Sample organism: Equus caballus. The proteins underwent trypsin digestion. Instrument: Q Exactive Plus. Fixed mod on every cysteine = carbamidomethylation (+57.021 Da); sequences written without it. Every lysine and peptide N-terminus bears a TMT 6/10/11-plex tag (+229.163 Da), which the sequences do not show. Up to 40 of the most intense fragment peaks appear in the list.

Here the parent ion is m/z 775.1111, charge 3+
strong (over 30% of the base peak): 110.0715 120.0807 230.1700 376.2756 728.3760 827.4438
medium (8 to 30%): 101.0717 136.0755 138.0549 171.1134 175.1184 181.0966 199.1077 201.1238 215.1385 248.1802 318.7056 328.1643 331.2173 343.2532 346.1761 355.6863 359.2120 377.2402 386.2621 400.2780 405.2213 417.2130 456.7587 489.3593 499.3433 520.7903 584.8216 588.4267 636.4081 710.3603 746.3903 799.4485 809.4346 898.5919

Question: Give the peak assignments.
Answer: 376.2756 [y1 +K], 489.3593 [y2 +L], 588.4267 [y3 +V], 898.5919 [y7], 386.2621 [b2 +GV], 499.3433 [b3 +I], 636.4081 [b4 +H], 318.7056 [b4++], 456.7587 [b6++ +FE], 520.7903 [b7++ +Q], 584.8216 [b8++ +Q], 101.0717 [Q immonium], 110.0715 [H immonium], 120.0807 [F immonium], 230.1700 [whole tag]

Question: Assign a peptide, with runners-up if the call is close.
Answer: GVIHFEQQQEGGPVVLK
Est. probability: 0.99

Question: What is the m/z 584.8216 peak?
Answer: Peak at m/z 584.8216, assigned b8++: the first 8 residues (GVIHFEQQ), charge 2+.

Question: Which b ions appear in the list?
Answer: b2, b3, b4, b6, b7 and b8.

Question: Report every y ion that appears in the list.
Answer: y1, y2, y3 and y7.